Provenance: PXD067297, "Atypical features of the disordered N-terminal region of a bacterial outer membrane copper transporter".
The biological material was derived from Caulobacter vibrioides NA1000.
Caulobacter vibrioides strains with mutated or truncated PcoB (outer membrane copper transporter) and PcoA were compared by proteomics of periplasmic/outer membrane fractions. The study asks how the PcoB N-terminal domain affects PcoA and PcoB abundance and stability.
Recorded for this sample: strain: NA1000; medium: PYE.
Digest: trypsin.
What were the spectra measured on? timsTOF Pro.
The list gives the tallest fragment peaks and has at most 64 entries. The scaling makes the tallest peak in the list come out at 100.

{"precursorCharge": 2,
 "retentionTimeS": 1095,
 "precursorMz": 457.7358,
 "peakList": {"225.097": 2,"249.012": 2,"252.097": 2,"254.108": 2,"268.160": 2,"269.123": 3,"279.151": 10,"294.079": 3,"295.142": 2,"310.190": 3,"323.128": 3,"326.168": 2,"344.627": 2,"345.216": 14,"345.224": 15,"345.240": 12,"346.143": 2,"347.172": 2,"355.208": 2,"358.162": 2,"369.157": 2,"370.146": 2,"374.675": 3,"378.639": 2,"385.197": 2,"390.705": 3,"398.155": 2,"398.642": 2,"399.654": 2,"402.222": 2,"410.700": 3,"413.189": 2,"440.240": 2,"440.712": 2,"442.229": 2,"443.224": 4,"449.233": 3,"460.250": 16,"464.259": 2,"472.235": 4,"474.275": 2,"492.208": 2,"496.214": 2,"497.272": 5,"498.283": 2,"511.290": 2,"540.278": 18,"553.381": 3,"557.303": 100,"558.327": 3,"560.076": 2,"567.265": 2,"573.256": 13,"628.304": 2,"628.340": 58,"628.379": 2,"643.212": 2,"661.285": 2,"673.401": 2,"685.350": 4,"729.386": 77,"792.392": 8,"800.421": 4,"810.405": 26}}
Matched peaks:
557.303,y5
729.386,y7
628.340,y6
540.278,y5-NH3
460.250,y4
345.224,y3
279.151,y5²⁺
800.421,y8
443.224,y4-NH3
269.123,b3-H2O
326.168,int. PDL
ID: NATAPDLGR [0.99]
Mods: none
Chemical formula: C37H63N13O14
Theoretical neutral mass: 913.4617 Da
Precursor mass error: -5.1 ppm
Explained intensity: 62%
Protein: Elongation factor Ts (tsf, B8GWS2)
Location: 161-169
Precursor neutral mass: 913.457 Da
Cleavage: one end was not made by the enzyme